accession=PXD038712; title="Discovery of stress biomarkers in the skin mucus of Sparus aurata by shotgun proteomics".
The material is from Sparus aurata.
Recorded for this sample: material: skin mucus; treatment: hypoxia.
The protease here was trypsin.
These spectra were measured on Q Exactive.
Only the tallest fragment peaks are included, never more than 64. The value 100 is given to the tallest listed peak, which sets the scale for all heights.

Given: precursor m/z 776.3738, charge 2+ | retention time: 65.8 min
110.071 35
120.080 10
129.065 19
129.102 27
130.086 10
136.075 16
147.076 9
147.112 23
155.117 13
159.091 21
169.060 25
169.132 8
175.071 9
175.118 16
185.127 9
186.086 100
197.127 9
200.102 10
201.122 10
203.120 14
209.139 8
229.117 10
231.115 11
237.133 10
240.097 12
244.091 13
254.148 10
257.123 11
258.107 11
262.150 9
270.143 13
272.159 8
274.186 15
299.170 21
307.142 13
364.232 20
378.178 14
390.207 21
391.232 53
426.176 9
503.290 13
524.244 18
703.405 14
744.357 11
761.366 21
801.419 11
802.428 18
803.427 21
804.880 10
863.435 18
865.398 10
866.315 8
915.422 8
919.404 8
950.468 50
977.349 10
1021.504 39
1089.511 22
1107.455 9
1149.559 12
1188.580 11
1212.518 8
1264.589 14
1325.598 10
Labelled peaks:
y1 +R: 175.118
y2 +S: 262.150
y3 +Q: 390.207
y4 +I: 503.290
y6 +SL: 703.405
y7 +C[Carbamidomethyl]: 863.435
y8 +S: 950.468
y9 +A: 1021.504
y10 +Q: 1149.559
y11 +D: 1264.589
b2 +SS: 175.071
b3-18: 270.143
a2: 147.076
Possible identities:
1. SSLDQASC[Carbamidomethyl]SLIQSR, probability 99%
Mods: carbamidomethylation on C8
Chemical formula: C61H106N20O25S
Theoretical neutral mass: 1550.7359 Da
Precursor mass error: -1.8 ppm
Share of listed intensity explained: 22%
Backbone bonds with an ion: 11 of 13
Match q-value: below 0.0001
Protein: Integrator complex subunit 1 (INTS1, A0A671U014)
Location: 1754-1767
Observed mass: 1550.733 Da